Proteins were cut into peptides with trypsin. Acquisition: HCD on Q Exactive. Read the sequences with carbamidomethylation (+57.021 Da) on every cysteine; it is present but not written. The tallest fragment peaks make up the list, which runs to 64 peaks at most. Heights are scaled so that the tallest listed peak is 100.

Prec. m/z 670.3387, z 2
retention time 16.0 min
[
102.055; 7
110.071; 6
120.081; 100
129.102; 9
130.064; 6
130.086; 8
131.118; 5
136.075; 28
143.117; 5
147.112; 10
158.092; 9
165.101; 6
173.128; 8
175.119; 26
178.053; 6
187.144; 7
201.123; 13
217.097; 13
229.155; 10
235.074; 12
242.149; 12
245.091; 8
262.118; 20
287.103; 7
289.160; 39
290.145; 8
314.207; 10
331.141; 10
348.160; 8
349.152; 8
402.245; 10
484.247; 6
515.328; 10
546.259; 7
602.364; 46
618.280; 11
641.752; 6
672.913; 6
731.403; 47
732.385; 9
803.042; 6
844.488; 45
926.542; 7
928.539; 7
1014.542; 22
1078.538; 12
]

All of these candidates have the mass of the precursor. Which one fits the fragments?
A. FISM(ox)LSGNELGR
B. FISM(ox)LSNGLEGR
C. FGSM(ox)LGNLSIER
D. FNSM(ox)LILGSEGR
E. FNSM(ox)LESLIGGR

Option E, FNSM(ox)LESLIGGR. Matched b and y ions by option: 1 for A, 1 for B, 2 for C, 6 for D and 9 for E.

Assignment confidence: 0.99
Peaks accounted for:
- imm(E), 102.055
- imm(F), 120.081
- y1-NH3, 158.092
- internal SL-CO, 173.128
- y1, 175.119
- internal SL, 201.123
- internal SM(ox), 235.074
- b2-NH3, 245.091
- b2, 262.118
- y3, 289.160
- internal SLI, 314.207
- b3-H2O, 331.141
- internal SM(ox)L, 348.160
- b3, 349.152
- y4, 402.245
- y5, 515.328
- y6, 602.364
- y7, 731.403
- y8, 844.488